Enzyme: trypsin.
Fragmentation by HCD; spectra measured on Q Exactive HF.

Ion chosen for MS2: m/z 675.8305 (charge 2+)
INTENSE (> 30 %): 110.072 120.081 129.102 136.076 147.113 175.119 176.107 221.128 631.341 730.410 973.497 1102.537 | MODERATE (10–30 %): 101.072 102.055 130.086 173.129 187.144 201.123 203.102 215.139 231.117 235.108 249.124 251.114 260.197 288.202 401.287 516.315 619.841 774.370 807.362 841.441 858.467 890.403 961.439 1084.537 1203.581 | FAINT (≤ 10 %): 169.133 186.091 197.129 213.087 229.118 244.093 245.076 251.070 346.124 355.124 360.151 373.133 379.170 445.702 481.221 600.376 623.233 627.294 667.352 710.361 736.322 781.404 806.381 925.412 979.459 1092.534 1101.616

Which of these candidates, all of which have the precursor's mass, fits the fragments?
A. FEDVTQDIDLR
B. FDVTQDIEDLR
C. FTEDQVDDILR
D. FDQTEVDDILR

Pick C, FTEDQVDDILR.

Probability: 99%
Fragment annotation: 175.119 -> y1 +R; 288.202 -> y2 +L; 401.287 -> y3 +I; 516.315 -> y4 +D; 631.341 -> y5 +D; 730.410 -> y6 +V; 858.467 -> y7 +Q; 973.497 -> y8 +D; 1102.537 -> y9 +E; 1203.581 -> y10 +T; 249.124 -> b2 +FT; 841.441 -> y7-NH3; 1084.537 -> y9-H2O; 360.151 -> b3-H2O; 221.128 -> a2; 201.123 -> int. DI-CO; 229.118 -> int. DI; 244.093 -> int. DQ; 245.076 -> int. ED; 346.124 -> int. TED; 355.124 -> int. EDQ-H2O; 373.133 -> int. EDQ; 101.072 -> imm(Q); 102.055 -> imm(E); 120.081 -> imm(F)